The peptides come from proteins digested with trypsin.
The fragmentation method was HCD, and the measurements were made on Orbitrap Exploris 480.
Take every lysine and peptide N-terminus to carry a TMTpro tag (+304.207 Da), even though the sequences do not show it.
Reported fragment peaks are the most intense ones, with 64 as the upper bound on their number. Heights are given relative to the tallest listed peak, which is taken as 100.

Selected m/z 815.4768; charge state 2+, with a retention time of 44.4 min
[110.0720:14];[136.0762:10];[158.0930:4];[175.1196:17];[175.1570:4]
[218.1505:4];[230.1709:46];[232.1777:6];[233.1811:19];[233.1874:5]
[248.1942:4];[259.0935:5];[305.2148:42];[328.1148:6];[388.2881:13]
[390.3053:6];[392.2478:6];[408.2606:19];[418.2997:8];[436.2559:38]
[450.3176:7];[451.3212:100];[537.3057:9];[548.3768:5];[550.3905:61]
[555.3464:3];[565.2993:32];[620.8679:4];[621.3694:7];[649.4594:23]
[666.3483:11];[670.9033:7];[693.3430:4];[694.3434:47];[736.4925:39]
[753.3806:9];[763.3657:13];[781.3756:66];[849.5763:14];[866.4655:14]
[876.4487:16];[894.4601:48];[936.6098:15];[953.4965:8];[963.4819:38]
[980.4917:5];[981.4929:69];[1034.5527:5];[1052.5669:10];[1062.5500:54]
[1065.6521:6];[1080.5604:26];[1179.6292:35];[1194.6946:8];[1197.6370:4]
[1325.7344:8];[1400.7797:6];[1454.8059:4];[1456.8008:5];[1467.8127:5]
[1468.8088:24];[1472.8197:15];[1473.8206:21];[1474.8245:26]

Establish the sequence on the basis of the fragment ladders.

Given a precursor m/z of 815.4768 and a charge of 2+, the neutral mass equals 1628.939 Da.

y ladder, starting at 19.018 for water plus a proton, read from the C-terminus:
y1 451.3212: +432.3034 = K(+304.21)
y2 550.3905: +99.0693 = V
y3 649.4594: +99.0689 = V
y4 736.4925: +87.0331 = S
y5 849.5763: +113.0838 = L/I
y6 936.6098: +87.0335 = S
y7 1065.6521: +129.0423 = E
y8 1194.6946: +129.0425 = E
Spacing between the final y ion and MH+: 435.25 = M with the terminal +304.21

Series: b; read from: N-terminus; start: a proton (1.007):
b1 436.2559: +435.2486 = M with the terminal +304.21
b2 565.2993: +129.0434 = E
b3 694.3434: +129.0441 = E
b4 781.3756: +87.0322 = S
b5 894.4601: +113.0845 = L/I
b6 981.4929: +87.0328 = S
b7 1080.5604: +99.0675 = V
b8 1179.6292: +99.0688 = V
Delta (MH+ - H2O - last b): 432.31 = K(+304.21)

MEESLSVVK matches; calculated mass 1628.930 Da. These steps cannot tell L from I.

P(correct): 99%
Assigned peaks:
451.3212 y_1
550.3905 y_2
649.4594 y_3
736.4925 y_4
849.5763 y_5
936.6098 y_6
1065.6521 y_7
1194.6946 y_8
436.2559 b_1
565.2993 b_2
694.3434 b_3
781.3756 b_4
894.4601 b_5
981.4929 b_6
1080.5604 b_7
1179.6292 b_8
763.3657 b_4-H2O
876.4487 b_5-H2O
963.4819 b_6-H2O
1062.5500 b_7-H2O
408.2606 a_1
537.3057 a_2
666.3483 a_3
753.3806 a_4
866.4655 a_5
953.4965 a_6
1052.5669 a_7
259.0935 internal EE
305.2148 tag ion